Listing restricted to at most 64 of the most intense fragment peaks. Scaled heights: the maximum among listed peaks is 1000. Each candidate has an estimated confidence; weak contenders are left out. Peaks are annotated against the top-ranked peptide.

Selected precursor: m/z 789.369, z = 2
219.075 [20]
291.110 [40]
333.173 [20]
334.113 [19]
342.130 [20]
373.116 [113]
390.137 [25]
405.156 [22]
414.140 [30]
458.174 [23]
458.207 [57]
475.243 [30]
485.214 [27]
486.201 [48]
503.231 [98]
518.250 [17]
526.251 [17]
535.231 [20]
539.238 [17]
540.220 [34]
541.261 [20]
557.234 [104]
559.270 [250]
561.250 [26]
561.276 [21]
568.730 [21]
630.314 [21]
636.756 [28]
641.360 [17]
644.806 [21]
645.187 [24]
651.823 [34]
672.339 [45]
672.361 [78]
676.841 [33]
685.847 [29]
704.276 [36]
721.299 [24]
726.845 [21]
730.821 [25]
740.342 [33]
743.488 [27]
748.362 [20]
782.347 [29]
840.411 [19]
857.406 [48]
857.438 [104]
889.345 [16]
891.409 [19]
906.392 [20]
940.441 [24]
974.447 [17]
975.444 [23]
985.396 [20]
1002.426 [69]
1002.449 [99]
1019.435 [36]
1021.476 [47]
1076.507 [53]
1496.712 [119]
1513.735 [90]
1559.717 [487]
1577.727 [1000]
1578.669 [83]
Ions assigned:
mz,ion
333.173,y3+
342.130,internal-PED
373.116,b3-NH3+
390.137,b3+
485.214,b4-H2O+
486.201,b4-NH3+
503.231,b4+
541.261,y5-H2O+
557.234,b5-NH3+
559.270,y5+
651.823,y12++
672.361,y6+
704.276,b6-NH3+
721.299,b6+
840.411,y8-NH3+
857.438,y8+
889.345,b8-NH3+
906.392,b8+
1002.449,b9-NH3+
1577.727,prec+
Peptide call: QM[Oxidation]NLAM[Oxidation]GQLPEDAK
Estimated confidence: 99%
Modified residues: oxidation on M2 and oxidation on M6; Elemental formula: C64H108N18O24S2; Bond coverage: 7 of 13; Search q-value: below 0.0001; Source protein: EH domain-containing and endocytosis protein 1 (EDE1, P34216); Residues: 879-892; Measured neutral mass: 1576.723 Da; Order not shown by the fragments: Q1-M2, A5-M6, G7-Q8, P10-E11, D12-K14

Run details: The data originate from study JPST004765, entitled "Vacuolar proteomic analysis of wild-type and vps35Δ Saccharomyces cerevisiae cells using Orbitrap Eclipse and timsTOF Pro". Taxonomy: Saccharomyces cerevisiae. Label-free proteomics of vacuoles isolated from wild-type and vps35Δ (retromer-deficient) Saccharomyces cerevisiae BY4741 cells harvested at stationary phase. The aim is to identify retromer cargoes that accumulate on vacuoles when retromer fails and that promote vacuolar membrane curvature linked to lipid droplet degradation. Sample conditions: strain: BY4741; material: isolated vacuoles; genotype: wild type; time: stationary phase. The proteins had been digested by trypsin.